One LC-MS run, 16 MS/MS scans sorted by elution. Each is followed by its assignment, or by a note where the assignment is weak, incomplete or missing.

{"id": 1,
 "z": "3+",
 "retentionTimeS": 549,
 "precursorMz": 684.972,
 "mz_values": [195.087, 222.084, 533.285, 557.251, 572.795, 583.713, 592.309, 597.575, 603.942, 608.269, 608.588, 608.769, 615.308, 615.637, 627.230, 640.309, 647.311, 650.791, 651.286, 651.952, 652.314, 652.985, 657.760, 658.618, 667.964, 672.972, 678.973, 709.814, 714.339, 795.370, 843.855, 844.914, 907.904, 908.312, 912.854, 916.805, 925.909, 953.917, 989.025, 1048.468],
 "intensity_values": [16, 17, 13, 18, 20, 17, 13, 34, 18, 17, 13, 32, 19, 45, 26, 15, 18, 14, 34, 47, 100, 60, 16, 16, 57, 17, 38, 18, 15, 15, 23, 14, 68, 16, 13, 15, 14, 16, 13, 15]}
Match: THGESDKGPHTS(ph)PSHTLGK
Match confidence: low
Other possibilities: THGESDKGPHT(ph)SPSHTLGK, very low
Same sequence; the site is what is uncertain.
Peaks accounted for for the first candidate: b12-H3PO4^2 (608.77) | b6 (627.23) | p-H3PO4^3 (652.31) | b12^2 (657.76) | p-H2O^3 (678.97) | y17^2 (907.90) | b18^2 (953.92)

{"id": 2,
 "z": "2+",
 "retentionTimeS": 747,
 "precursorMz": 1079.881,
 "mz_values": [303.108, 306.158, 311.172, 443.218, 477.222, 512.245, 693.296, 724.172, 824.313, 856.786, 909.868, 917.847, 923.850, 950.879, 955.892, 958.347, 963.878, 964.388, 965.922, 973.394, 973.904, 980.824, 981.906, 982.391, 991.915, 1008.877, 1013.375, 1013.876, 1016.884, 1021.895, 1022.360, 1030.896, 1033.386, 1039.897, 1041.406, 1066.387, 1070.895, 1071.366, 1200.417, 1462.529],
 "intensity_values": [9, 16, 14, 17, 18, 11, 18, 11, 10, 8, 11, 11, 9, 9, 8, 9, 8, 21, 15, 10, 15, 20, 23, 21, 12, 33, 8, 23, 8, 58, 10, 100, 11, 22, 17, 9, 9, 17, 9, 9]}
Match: KAENS(ph)SNEEETS(ph)SEGNMR
Match confidence: very low
Other possibilities: KAENSS(ph)NEEETS(ph)SEGNMR, very low; KAENSSNEEET(ph)S(ph)SEGNMR, very low; KAENS(ph)SNEEET(ph)SSEGNMR, very low
Same sequence; the site is what is uncertain.
Peaks accounted for for the first candidate: y2 (306.16) | b3-H2O (311.17) | y4 (477.22) | b5-H3PO4 (512.25) | y6 (693.30) | p-H3PO4^2 (1030.90) | p-NH3^2 (1071.37)

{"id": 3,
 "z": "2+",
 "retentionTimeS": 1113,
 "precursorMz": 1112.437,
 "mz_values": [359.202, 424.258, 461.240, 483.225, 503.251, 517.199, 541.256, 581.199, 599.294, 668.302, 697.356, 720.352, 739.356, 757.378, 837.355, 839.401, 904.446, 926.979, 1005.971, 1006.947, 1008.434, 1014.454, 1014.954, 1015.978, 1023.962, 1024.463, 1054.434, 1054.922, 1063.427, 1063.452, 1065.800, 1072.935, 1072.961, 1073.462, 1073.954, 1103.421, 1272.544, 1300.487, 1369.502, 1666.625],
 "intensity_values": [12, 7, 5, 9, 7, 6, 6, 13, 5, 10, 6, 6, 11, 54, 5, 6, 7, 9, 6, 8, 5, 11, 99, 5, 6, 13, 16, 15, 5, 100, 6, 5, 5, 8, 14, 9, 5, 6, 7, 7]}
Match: RAAS(ph)DGQYENQS(ph)PEATSPR
Match confidence: fairly high
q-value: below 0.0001 | From protein: Tensin-1 (TNS1, Q9HBL0) | Residues: 1021-1039 | Residues the ladder does not order: R1-D5, G6-Q11, P13-T16, S17-R19
Peaks accounted for: y3 (359.20) | b5-H3PO4 (483.23) | b5 (581.20) | b7-H3PO4 (668.30) | y7 (757.38) | p-H3PO4^2 (1063.45) | p-H2O^2 (1103.42) | b11 (1300.49) | b12-H3PO4 (1369.50) | b15-H3PO4 (1666.63)

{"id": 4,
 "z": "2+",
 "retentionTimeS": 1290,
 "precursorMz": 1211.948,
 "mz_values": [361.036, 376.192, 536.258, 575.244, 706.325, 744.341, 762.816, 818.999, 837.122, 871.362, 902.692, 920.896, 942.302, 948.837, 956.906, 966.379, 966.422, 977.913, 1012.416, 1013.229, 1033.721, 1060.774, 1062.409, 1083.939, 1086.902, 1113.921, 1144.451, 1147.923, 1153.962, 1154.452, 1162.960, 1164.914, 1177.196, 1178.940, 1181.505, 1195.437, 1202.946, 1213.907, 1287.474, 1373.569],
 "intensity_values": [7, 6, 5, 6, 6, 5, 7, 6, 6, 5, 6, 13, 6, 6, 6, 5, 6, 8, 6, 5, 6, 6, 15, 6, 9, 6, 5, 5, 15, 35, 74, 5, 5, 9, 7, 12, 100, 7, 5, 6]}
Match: EGDS(ph)DRDTGNDWASSSSEANSR
Match confidence: low
Other possibilities: EGDSDRDT(ph)GNDWASSSSEANSR, very low
Same sequence; the site is what is uncertain.
Peaks accounted for for the first candidate: y3 (376.19) | y18^2 (977.91) | y19-H3PO4^2 (1012.42) | p-H3PO4^2 (1162.96) | y11 (1181.51) | p-H2O^2 (1202.95)

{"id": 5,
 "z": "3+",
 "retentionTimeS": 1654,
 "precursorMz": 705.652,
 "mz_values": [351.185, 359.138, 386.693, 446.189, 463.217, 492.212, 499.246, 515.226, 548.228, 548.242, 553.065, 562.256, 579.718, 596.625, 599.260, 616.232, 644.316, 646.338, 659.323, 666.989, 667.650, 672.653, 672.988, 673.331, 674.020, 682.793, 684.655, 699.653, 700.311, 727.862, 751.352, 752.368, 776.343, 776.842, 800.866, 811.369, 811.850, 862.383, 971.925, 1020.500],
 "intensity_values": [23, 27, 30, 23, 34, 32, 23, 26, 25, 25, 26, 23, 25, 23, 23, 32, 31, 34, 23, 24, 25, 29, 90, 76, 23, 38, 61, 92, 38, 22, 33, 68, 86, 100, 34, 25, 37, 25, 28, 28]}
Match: GPGM(ox)GVHVPATPQGS(ph)PMKDR
Match confidence: fairly high
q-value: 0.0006 | From protein: Tubulin-specific chaperone cofactor E-like protein (TBCEL, Q5QJ74) | Residues: 27-46 | Residues the ladder does not order: G1-M4, G5-V6, H7-V8, P9-T11, P12-S15, P16-R20
Peaks accounted for: b4 (359.14) | y7-H3PO4^2 (386.69) | y9-H3PO4^2 (499.25) | b6 (515.23) | y9^2 (548.24) | y5 (646.34) | p-H3PO4^3 (672.99) | y12^2 (682.79) | p-H2O^3 (699.65) | b8 (751.35) | y14^2 (800.87) | y18-H2O^2 (971.93) | b11 (1020.50)

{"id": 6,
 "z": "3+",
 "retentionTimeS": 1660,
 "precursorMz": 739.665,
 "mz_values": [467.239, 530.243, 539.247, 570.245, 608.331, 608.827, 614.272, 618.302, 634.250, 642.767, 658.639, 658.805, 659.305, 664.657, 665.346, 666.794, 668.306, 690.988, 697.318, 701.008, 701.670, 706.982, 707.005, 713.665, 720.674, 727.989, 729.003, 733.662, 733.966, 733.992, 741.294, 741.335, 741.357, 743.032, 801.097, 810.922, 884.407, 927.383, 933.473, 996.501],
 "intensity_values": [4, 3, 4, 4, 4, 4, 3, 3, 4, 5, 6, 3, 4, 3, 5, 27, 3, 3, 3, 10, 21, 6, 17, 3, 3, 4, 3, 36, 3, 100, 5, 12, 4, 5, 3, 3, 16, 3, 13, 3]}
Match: QDGES(ph)YKNPGKPDGVNYIR
Match confidence: low
Other possibilities: QDGESY(ph)KNPGKPDGVNYIR, very low
Same sequence; the site is what is uncertain.
Peaks accounted for for the first candidate: y8^2 (467.24) | y11^2 (608.33) | b11-NH3^2 (634.25) | b11^2 (642.77) | y17^3 (658.64) | y12^2 (665.35) | p-H3PO4^3 (707.01) | p-H2O^3 (733.66) | p-NH3^3 (733.99) | y14^2 (810.92) | y8 (933.47)

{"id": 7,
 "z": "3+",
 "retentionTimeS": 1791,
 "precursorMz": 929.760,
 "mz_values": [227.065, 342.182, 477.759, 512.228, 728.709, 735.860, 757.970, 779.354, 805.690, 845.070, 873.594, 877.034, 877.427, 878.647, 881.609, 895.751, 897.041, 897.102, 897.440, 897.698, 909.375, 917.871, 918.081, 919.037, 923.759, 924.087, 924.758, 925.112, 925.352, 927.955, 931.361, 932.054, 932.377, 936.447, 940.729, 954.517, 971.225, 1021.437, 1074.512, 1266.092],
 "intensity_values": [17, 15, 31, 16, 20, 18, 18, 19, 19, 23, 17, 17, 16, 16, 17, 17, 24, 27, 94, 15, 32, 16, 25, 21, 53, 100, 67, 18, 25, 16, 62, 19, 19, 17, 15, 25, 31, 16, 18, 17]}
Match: EEAS(ph)LLSHSPGTSNQSQPC(cam)SPKPIR
Match confidence: low
Other possibilities: EEASLLSHS(ph)PGTSNQSQPC(cam)SPKPIR, very low; EEASLLS(ph)HSPGTSNQSQPC(cam)SPKPIR, very low
Same sequence; the site is what is uncertain.
Peaks accounted for for the first candidate: y8^2 (477.76) | b5-H3PO4 (512.23) | y16^2 (877.43) | p-H3PO4^3 (897.10) | p-H2O^3 (923.76) | p-NH3^3 (924.09) | b9-H3PO4 (936.45) | y8 (954.52)

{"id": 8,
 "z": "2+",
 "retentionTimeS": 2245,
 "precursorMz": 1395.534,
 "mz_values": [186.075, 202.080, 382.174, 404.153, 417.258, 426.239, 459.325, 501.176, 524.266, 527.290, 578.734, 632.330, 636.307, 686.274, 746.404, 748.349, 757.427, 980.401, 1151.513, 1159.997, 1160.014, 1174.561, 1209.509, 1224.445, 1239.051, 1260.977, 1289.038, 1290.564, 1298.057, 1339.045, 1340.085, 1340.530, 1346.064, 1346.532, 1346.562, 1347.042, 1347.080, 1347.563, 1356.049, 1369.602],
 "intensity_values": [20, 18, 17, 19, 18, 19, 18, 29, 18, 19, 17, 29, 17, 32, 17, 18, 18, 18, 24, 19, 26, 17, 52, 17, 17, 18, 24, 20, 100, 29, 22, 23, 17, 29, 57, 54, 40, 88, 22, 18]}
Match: GSMPAYSGNNMDKS(ph)DS(ph)ELNSEVAAR
Match confidence: very low
Other possibilities: GS(ph)MPAYSGNNMDKSDS(ph)ELNSEVAAR, very low; GS(ph)MPAYSGNNMDKS(ph)DSELNSEVAAR, very low
Same sequence; the site is what is uncertain.
Peaks accounted for for the first candidate: y5-H2O (527.29) | y6 (632.33) | p-H3PO4^2 (1346.56)

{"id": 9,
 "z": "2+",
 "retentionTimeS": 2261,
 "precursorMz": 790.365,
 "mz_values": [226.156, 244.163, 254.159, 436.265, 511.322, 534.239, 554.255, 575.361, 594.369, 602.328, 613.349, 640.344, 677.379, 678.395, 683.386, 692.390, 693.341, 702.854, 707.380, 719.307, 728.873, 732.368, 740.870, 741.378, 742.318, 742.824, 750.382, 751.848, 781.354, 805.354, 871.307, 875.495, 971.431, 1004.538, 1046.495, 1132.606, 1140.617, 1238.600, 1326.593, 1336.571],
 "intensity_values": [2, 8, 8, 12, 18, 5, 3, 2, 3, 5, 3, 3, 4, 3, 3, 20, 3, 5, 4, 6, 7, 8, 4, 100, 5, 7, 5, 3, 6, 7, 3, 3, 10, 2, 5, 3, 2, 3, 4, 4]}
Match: RPS(ph)LPSSPS(ph)PGLPK
Match confidence: fairly high
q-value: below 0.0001 | From protein: Transforming growth factor beta-1-induced transcript 1 protein (TGFB1I1, O43294) | Residues: 135-148 | Residues the ladder does not order: R1-P2, S3-L4, P5-S7, P8-S9, P10-L12, P13-K14
Peaks accounted for: y2 (244.16) | b2 (254.16) | b4-H3PO4 (436.27) | y5 (511.32) | b4 (534.24) | b7-H3PO4 (707.38) | p-H3PO4^2 (741.38) | p-H2O^2 (781.35) | b7 (805.35) | b9-H3PO4 (971.43) | y10 (1046.50) | b12-H3PO4 (1238.60) | y12 (1326.59) | b12 (1336.57)

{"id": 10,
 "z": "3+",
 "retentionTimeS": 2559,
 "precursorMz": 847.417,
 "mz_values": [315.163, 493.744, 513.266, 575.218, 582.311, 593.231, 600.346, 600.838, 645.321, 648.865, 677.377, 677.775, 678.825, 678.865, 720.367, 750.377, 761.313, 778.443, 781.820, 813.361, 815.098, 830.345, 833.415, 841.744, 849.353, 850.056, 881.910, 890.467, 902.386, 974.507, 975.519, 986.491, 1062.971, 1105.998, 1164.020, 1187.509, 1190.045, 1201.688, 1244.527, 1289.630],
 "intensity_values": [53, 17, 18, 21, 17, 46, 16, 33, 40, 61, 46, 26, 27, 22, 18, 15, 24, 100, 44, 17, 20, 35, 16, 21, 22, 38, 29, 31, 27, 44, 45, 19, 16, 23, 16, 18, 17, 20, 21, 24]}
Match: NLS(ph)PTPASPNQGPPPQVPVSPGPPK
Match confidence: low
Other possibilities: NLSPT(ph)PASPNQGPPPQVPVSPGPPK, very low
Same sequence; the site is what is uncertain.
From protein: Endoplasmic reticulum junction formation protein lunapark (LNPK, Q9C0E8) | Residues: 175-199
Peaks accounted for for the first candidate: b5-H2O (575.22) | b5 (593.23) | y12^2 (600.35) | y13^2 (648.87) | y14^2 (677.38) | b8-H3PO4 (750.38) | b7 (761.31) | y8 (778.44) | b8-H2O (830.35) | p-NH3^3 (841.74) | y18^2 (890.47) | y20^2 (974.51) | b11 (1187.51) | b12 (1244.53)

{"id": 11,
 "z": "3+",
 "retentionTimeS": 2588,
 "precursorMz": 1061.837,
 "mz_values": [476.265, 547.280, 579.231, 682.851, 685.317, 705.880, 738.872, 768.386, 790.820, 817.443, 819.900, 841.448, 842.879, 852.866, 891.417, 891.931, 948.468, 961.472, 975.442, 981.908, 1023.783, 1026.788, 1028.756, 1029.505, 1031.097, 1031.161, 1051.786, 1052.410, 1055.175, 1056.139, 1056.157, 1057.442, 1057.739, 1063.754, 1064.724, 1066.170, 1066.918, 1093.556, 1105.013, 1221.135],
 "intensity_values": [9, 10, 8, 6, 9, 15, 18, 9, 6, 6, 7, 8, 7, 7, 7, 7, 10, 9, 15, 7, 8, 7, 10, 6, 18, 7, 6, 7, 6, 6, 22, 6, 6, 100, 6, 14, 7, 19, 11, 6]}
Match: TGQEYKPGNPPAEIGQNISSNSS(ph)ASILESK
Match confidence: very low
Other possibilities: TGQEYKPGNPPAEIGQNISSNS(ph)SASILESK, very low; TGQEYKPGNPPAEIGQNISSNSSAS(ph)ILESK, very low; TGQEYKPGNPPAEIGQNISS(ph)NSSASILESK, very low
Same sequence; the site is what is uncertain.
Peaks accounted for for the first candidate: y4 (476.27) | b5 (579.23) | b13^2 (685.32) | b17^2 (891.42) | b9 (975.44) | p-NH3^3 (1056.16) | y21^2 (1105.01)

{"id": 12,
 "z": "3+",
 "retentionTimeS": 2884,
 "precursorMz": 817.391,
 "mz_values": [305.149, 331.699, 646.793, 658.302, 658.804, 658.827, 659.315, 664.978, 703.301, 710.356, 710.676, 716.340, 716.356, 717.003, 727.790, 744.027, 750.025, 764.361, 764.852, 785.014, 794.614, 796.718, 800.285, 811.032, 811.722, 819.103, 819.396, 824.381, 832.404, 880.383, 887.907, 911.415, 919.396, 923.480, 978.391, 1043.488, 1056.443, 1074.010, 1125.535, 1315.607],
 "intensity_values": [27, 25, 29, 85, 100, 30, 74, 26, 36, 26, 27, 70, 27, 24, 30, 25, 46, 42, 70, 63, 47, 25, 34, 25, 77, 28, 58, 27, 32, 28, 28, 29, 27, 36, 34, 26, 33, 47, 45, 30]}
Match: TTTPPPSQIPDPPFSS(ph)PITPHR
Match confidence: very low
Other possibilities: TTTPPPSQIPDPPFSSPIT(ph)PHR, very low; TTTPPPSQIPDPPFS(ph)SPITPHR, very low
Same sequence; the site is what is uncertain.
Peaks accounted for for the first candidate: y11^2 (658.30) | y11^2 isotope (658.80) | y19^3 (716.34) | y20^3 (750.03) | y13^2 (764.36) | p-NH3^3 (811.72) | b9 (923.48) | y19^2 (1074.01) | y11 (1315.61)

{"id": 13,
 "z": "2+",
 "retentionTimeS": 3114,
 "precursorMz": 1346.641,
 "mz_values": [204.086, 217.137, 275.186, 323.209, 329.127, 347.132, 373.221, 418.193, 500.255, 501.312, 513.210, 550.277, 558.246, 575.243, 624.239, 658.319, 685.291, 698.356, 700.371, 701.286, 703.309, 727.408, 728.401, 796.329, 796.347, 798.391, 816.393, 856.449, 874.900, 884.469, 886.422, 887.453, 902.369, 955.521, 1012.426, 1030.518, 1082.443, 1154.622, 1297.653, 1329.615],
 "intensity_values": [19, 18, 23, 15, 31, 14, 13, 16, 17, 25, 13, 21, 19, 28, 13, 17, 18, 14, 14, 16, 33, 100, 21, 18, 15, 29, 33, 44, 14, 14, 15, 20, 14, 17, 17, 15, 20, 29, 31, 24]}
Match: NMTVEQLLTGSPTS(ph)PTVEPEKPTR
Match confidence: low
Other possibilities: NMTVEQLLTGS(ph)PTSPTVEPEKPTR, very low; NMTVEQLLTGSPT(ph)SPTVEPEKPTR, very low; NMTVEQLLTGSPTSPT(ph)VEPEKPTR, very low
Same sequence; the site is what is uncertain.
From protein: (E3-independent) E2 ubiquitin-conjugating enzyme (UBE2O, Q9C0C9) | Residues: 826-849
Peaks accounted for for the first candidate: b3-H2O (329.13) | b3 (347.13) | y3 (373.22) | y4 (501.31) | b5 (575.24) | b6-H2O (685.29) | b6 (703.31) | y6 (727.41) | b7-H2O (798.39) | b7 (816.39) | y7 (856.45) | y8 (955.52) | b9 (1030.52) | p-H3PO4^2 (1297.65)

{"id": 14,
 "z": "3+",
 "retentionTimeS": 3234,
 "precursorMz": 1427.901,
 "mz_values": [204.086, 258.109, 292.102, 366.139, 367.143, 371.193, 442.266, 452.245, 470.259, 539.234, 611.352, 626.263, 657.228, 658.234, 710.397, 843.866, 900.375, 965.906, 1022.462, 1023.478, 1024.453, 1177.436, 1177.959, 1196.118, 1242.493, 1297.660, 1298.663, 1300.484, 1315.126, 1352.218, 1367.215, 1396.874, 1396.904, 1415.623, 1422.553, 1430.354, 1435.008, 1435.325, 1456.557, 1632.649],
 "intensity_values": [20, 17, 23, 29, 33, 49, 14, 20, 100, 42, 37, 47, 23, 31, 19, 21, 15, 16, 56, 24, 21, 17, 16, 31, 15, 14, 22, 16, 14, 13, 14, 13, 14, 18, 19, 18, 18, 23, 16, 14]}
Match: EQLVPGSDKVEEDSEDEEEEEDPSES(ph)DFPGELSGFC(cam)R
Match confidence: very low
Other possibilities: EQLVPGS(ph)DKVEEDSEDEEEEEDPSESDFPGELSGFC(cam)R, very low; EQLVPGSDKVEEDS(ph)EDEEEEEDPSESDFPGELSGFC(cam)R, very low; EQLVPGSDKVEEDSEDEEEEEDPS(ph)ESDFPGELSGFC(cam)R, very low
Same sequence; the site is what is uncertain.
Peaks accounted for for the first candidate: b2 (258.11) | b3 (371.19) | a4 (442.27) | b4-H2O (452.25) | b4 (470.26) | y4 (539.23) | y5 (626.26) | y9 (1022.46)

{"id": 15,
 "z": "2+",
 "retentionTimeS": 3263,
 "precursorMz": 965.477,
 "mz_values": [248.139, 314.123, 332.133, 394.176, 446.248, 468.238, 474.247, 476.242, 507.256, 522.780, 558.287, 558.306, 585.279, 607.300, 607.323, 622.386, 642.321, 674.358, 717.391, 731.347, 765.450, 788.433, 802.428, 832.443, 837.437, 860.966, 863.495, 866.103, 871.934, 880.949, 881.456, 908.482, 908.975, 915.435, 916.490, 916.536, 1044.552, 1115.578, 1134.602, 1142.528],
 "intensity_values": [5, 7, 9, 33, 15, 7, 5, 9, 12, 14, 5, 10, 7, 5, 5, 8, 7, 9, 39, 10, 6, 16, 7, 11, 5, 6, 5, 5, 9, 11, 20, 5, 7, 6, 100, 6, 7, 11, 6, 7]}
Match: VS(ph)PHASLQELAPIIC(cam)SK
Match confidence: fairly high
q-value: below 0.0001 | From protein: Cordon-bleu protein-like 1 (COBLL1, Q53SF7) | Residues: 163-179 | Residues the ladder does not order: V1-S2, P3-L10, P12-I13, C15-K17
Peaks accounted for: y3 (394.18) | b5-H3PO4 (474.25) | y4 (507.26) | b10-H3PO4^2 (522.78) | b11-H3PO4^2 (558.29) | b7-H3PO4 (674.36) | y6 (717.39) | y7 (788.43) | b8-H3PO4 (802.43) | y15^2 (832.44) | p-H3PO4^2 (916.49) | b10-H3PO4 (1044.55) | b11-H3PO4 (1115.58) | b10 (1142.53)

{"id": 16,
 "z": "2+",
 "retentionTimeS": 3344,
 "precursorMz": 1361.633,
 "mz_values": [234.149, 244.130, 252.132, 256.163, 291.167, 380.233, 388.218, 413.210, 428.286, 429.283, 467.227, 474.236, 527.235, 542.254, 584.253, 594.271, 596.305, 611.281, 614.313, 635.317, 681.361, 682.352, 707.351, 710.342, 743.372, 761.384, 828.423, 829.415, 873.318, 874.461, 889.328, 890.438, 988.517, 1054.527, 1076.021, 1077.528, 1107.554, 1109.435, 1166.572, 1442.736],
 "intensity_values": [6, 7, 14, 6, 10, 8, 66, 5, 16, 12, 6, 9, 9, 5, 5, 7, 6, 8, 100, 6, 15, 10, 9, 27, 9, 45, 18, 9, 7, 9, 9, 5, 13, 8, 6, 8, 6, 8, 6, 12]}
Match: VVGSMPTAGSAGS(ph)VPENLNLFPEPGSK
Match confidence: low
Other possibilities: VVGSMPTAGS(ph)AGSVPENLNLFPEPGSK, very low; VVGSMPT(ph)AGSAGSVPENLNLFPEPGSK, very low
Same sequence; the site is what is uncertain.
From protein: Stromal membrane-associated protein 2 (SMAP2, Q8WU79) | Residues: 228-254
Peaks accounted for for the first candidate: y2 (234.15) | int VGS (244.13) | b3 (256.16) | y3 (291.17) | y4 (388.22) | b5 (474.24) | y6-H2O (596.31) | y6 (614.31) | b8 (743.37) | y7 (761.38) | y8 (874.46) | y9 (988.52) | y22-H3PO4^2 (1076.02)

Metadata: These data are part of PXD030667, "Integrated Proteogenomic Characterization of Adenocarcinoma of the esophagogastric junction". organism=Homo sapiens. Proteolysis was carried out with trypsin. What were the spectra measured on? autoflex.